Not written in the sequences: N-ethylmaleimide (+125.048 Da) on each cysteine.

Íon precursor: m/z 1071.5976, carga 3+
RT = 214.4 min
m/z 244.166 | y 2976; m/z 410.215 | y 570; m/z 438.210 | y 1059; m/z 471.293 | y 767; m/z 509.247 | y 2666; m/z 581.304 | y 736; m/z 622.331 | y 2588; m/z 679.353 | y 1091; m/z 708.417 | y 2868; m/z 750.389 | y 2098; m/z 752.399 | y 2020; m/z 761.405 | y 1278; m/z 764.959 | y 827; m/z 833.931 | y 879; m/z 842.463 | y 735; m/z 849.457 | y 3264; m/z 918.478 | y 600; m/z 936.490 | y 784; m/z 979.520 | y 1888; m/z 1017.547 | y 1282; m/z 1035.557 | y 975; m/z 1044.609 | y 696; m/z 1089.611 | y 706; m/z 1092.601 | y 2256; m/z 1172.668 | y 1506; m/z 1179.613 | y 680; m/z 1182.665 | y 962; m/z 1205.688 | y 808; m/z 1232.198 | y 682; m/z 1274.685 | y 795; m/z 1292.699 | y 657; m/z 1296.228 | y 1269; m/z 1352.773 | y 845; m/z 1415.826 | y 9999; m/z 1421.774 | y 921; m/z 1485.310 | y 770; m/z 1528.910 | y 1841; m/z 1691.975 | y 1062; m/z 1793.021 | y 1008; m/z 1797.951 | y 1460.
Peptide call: AAASHALGAVSVGSLQTYLPLILHEIEVQPK
Certainty: 99%
Molecular formula: C146H238N38O43
Calculated monoisotopic mass: 3211.7605 Da
Precursor mass error: +3.3 ppm
Explained intensity: 91%
Backbone bonds with an ion: 19 of 30
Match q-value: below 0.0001
From protein: Cullin-associated NEDD8-dissociated protein 1 (Cand1, Q9VKY2)
Protein positions: 885-915
Residues whose order the peaks leave open: A1-H5, G13-S14, P20-L21, E25-E27, V28-Q29, P30-K31
Marked peaks: y2 at 244.166 | a5 at 410.215 | b5 at 438.210 | y4 at 471.293 | b6 at 509.247 | b14-H2O++ at 581.304 | b7 at 622.331 | b8 at 679.353 | y12++ at 708.417 | b9 at 750.389 | b17-H2O++ at 752.399 | b17++ at 761.405 | y13++ at 764.959 | b18-H2O++ at 833.931 | y7 at 842.463 | b10 at 849.457 | b11-H2O at 918.478 | b11 at 936.490 | y8 at 979.520 | b12-H2O at 1017.547 | b12 at 1035.557 | y19++ at 1089.611 | b14 at 1179.613 | y21++ at 1182.665 | y10 at 1205.688 | y22++ at 1232.198 | b15-H2O at 1274.685 | b15 at 1292.699 | y24++ at 1296.228 | y25++ at 1352.773 | y12 at 1415.826 | b29++ at 1485.310 | y13 at 1528.910 | y14 at 1691.975 | y15 at 1793.021 | b19 at 1797.951

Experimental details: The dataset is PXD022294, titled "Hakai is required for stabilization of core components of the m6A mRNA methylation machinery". Sample source (organism): Drosophila melanogaster. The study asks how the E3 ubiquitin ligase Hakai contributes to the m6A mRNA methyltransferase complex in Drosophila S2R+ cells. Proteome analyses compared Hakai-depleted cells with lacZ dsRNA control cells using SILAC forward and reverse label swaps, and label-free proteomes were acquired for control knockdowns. Recorded for this sample: strain: S2R+; material: cells; genotype: control knockdown (lacZ dsRNA). The enzyme used for digestion was trypsin. The instrument was Q Exactive Plus, and the fragmentation method was HCD.